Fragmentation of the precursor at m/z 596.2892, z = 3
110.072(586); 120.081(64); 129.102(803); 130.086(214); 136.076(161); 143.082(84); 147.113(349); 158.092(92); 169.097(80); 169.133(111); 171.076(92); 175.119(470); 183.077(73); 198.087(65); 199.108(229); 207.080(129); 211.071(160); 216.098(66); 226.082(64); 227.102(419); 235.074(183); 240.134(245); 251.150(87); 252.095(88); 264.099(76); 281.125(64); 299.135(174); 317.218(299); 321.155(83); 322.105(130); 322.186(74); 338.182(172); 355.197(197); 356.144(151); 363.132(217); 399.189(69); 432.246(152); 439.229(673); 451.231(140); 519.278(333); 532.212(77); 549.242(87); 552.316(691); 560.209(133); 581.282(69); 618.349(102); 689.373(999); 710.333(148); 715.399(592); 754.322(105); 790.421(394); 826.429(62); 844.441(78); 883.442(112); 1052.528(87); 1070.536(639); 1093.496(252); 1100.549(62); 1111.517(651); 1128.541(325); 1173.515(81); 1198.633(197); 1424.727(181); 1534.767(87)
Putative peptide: M[Oxidation]SQPEKPEEPVSN[Deamidated]GIK
Confidence in the match: 0.99
Not ruled out: n/a
Mods: oxidation on M1 and deamidation on N13
Mass error: +0.2 ppm
Matched intensity: 39%
Cleavages seen: 11 of 15
Residues the ladder does not order: M1-S2, P4-E5, P7-E8, G14-I15
Ions assigned:
m/z 147.11: y1
m/z 317.22: y3
m/z 432.25: y4
m/z 519.28: y5
m/z 618.35: y6
m/z 715.40: y7
m/z 844.44: y8
m/z 1070.54: y10
m/z 1198.63: y11
m/z 1424.73: y13
m/z 235.07: b2
m/z 363.13: b3
m/z 129.10: y1-18
m/z 130.09: y1-17
m/z 826.43: y8-18
m/z 1052.53: y10-18
m/z 1534.77: y14-18
m/z 171.08: b2-64
m/z 299.14: b3-64
m/z 207.08: a2
m/z 355.20: int(PEK)
m/z 356.14: int(PEE)
m/z 399.19: int(PVSN[Deamidated])
m/z 710.33: int(PEKPEE)

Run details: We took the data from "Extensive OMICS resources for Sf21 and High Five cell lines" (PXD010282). The study covers Spodoptera frugiperda and Trichoplusia ni. Conditions of this sample: strain: Sf21; material: cells; extract: tryptic peptides, high pH reversed-phase prefractionated; method: MaxQuant Andromeda peak list, HCD FTMS. Proteolytic enzyme: trypsin. The software merged each recognised isotope cluster into one peak at charge 1.